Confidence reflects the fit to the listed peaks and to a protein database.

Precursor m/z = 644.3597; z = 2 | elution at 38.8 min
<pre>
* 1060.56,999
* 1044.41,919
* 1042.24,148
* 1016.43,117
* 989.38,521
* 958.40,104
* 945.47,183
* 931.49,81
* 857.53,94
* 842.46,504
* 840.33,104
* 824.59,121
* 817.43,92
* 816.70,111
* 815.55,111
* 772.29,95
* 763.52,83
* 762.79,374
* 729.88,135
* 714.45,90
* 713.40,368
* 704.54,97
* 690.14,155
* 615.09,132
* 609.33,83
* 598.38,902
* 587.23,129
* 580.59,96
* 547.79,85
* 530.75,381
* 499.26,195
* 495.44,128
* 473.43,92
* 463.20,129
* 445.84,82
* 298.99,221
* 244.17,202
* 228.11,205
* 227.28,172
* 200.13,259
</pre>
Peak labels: y(2) (244.17), y(4) (499.26), y(5) (598.38), y(6) (713.40), y(7) (842.46), y(8) (989.38), y(8)^2 (495.44), y(9) (1060.56), y(9)^2 (530.75), y(10)^2 (587.23), b(2) (228.11), b(6) (690.14), b(8) (945.47), b(8)^2 (473.43), b(9) (1044.41), a(2) (200.13), y(6) isotope (714.45)
Ranking:
1. (+57.02)-GIAFEDVRVPK 0.85
PTMs: carbamidomethylation on the N-terminus; Elemental formula: C58H94N16O17; Calculated mass: 1286.6983 Da; Intensity explained: 68%; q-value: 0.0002; Protein match: Medium-chain specific acyl-CoA dehydrogenase, mitochondrial (Acadm, P45952); Protein positions: 249-259; Organism: Mus musculus; Order taken from the database: P10-K11

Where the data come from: Sampled organism(s): Mus musculus. Sample details: material: heart ventricle lysate. Peptides were produced with trypsin as the protease. These are CID spectra acquired on LTQ Orbitrap Discovery. Low-resolution MS/MS; allow 0.5 m/z on fragment masses.